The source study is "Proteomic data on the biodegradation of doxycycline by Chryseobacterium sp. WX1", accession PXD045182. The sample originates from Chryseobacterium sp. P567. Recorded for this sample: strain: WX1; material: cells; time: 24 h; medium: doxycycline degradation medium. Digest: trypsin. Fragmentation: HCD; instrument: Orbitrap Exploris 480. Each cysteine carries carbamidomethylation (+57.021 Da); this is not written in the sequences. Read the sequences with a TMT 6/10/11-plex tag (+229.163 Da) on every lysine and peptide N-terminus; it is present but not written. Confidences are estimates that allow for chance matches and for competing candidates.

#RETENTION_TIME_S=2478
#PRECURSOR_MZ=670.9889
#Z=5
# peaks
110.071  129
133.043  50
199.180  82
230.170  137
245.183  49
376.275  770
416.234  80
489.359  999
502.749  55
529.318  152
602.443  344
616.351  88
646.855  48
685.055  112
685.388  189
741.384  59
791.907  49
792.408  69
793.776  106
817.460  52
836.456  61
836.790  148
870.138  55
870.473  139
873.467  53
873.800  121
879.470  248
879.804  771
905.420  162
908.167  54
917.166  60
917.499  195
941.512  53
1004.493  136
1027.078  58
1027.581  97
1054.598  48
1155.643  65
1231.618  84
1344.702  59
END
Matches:
1) EGISCEVINIHTIKPLDEEIILK (99%)
Mods: only the fixed ones
Elemental formula: C142[13C]12H259N32[15N]3O44S
Calculated monoisotopic mass: 3349.9140 Da
Precursor mass error: -1.7 ppm
Matched intensity: 70%
Cleavages seen: 15 of 22
Order not fixed by the main ion series: E1-G2, C5-E6, I8-N9, I13-K14, P15-E18
Interpreted peaks:
- 110.07: immonium H
- 133.04: immonium C(cam)
- 230.17: tag ion
- 245.18: y_2(2+)
- 376.28: y_1
- 416.23: b_2
- 489.36: y_2
- 529.32: b_3
- 602.44: y_3
- 616.35: b_4
- 685.06: b_14(3+)
- 685.39: b_14(3+)+i
- 741.38: b_11(2+)
- 791.91: b_12(2+)
- 792.41: b_12(2+)+i
- 836.46: b_18(3+)
- 836.79: b_18(3+)+i
- 879.47: b_19(3+)
- 905.42: b_6
- 917.17: b_20(3+)
- 1004.49: b_7
- 1027.08: b_14(2+)
- 1027.58: b_14(2+)+i
- 1231.62: b_9
- 1344.70: b_10